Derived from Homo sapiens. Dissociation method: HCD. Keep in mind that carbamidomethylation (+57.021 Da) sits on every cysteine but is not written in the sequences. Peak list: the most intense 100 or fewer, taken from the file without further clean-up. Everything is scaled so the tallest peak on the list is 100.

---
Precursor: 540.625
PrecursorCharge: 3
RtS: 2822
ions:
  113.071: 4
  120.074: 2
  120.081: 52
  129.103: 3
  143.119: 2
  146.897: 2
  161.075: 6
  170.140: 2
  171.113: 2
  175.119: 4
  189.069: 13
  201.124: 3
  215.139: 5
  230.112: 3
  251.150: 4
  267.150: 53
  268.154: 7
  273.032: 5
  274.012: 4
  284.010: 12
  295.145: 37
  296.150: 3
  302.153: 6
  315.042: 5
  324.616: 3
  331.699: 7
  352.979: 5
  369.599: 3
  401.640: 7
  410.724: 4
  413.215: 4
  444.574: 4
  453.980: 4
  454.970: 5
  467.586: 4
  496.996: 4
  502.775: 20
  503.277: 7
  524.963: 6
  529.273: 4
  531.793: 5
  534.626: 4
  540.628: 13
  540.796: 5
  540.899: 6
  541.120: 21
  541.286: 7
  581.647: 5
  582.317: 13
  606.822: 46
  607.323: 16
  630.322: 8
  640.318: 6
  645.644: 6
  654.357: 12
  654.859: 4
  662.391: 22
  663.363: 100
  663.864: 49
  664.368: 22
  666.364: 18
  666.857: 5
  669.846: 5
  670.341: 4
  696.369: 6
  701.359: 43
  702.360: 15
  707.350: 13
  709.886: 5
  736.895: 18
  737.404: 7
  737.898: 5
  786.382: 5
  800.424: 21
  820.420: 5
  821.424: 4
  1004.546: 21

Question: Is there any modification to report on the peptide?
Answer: Nope.

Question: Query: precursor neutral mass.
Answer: Using (m/z − 1.00728) × 3, the mass is 1618.853 Da.

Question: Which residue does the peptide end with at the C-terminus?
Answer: Lysine, i.e. K.

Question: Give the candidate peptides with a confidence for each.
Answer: FFIGNQLVATSHTGK, 99%

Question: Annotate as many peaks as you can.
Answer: 529.273 = y5+, 630.322 = y6+, 701.359 = y7+, 800.424 = y8+, 606.822 = y12++, 663.363 = y13++, 736.895 = y14++, 295.145 = b2+, 707.350 = b6+, 129.103 = y1-H2O+, 654.357 = y13-H2O++, 267.150 = a2+, 534.626 = p-H2O+++, 143.119 = int. IG-CO, 171.113 = int. IG, 413.215 = int. IGNQ, 120.081 = immonium F, 268.154 = a2+ 13C, 296.150 = b2+ 13C, 607.323 = y12++ 13C, 654.859 = y13-H2O++ 13C, 663.864 = y13++ 13C, 664.368 = y13++ 13C2, 702.360 = y7+ 13C, 737.404 = y14++ 13C

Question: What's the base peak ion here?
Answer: m/z 663.363 is identified as y13++, representing the last 13 residues (IGNQLVATSHTGK), charge 2+.